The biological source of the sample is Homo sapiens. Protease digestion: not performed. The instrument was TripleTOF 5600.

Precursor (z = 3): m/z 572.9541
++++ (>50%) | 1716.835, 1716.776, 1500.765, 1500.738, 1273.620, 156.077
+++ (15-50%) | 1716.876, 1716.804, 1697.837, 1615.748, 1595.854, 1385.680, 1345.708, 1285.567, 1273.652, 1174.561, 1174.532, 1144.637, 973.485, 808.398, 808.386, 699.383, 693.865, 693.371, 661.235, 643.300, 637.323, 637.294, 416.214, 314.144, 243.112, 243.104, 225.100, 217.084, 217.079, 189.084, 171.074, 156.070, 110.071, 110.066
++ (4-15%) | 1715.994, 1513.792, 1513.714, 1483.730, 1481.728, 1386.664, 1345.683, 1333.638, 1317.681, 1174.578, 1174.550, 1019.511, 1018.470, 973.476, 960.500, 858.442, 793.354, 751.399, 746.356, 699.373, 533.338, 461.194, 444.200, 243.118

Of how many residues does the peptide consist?
It contains 15 residues.

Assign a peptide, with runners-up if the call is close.
TDNLVRPFMDTLASH (0.99)

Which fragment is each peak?
110.071: imm H
156.077: y1
189.084: a2
217.084: b2
225.100: y2-H2O
243.112: y2
314.144: y3
416.214: a4
444.200: b4
637.294: b11-NH3++
637.323: y11++
643.300: y6
693.865: y12++
699.383: b6
808.398: y14++
1018.470: y9
1174.561: y10
1273.620: y11
1385.680: b12-H2O
1386.664: b12-NH3
1483.730: y13-NH3
1500.765: y13
1716.835: parent